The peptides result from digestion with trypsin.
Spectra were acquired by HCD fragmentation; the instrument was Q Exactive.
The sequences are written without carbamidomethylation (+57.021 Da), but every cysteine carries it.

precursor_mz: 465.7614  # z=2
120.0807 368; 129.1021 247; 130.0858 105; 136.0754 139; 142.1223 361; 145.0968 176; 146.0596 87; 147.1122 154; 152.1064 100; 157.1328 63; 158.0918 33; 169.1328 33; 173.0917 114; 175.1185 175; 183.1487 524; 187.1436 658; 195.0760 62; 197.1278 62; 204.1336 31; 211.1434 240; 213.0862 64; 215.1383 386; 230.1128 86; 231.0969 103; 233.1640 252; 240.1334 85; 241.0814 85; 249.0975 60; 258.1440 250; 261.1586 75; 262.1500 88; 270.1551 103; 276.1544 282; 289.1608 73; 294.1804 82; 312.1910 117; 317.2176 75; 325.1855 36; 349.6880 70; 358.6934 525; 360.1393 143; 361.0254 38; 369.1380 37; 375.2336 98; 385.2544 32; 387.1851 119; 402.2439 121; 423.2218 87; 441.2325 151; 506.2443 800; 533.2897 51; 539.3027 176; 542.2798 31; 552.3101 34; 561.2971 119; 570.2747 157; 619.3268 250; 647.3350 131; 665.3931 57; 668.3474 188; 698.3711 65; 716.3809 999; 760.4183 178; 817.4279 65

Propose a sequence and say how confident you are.
ITPITEEK
Confidence: high, 99%

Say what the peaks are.
  716.3809 y6+
  506.2443 y4+
  187.1436 a2+
  358.6934 y6++
  183.1487 int PI-CO
  215.1383 b2+
  276.1544 y2+
  619.3268 y5+
  258.1440 y2-H2O+
  129.1021 y1-H2O+
  211.1434 int PI
  570.2747 int PITEE
  147.1122 y1+
  441.2325 int PITE
  360.1393 int TEE
  387.1851 y3-H2O+
  312.1910 b3+
  130.0858 y1-NH3+
  231.0969 int TE
  294.1804 b3-H2O+
  349.6880 y6-H2O++
  817.4279 y7+
  698.3711 y6-H2O+
  213.0862 int TE-H2O
  197.1278 b2-H2O+

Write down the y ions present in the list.
y1, y2, y4, y5, y6 and y7.

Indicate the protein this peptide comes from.
Actin-regulating kinase PRK1 (PRK1, P40494), residues 718 to 725.

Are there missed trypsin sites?
No site was missed.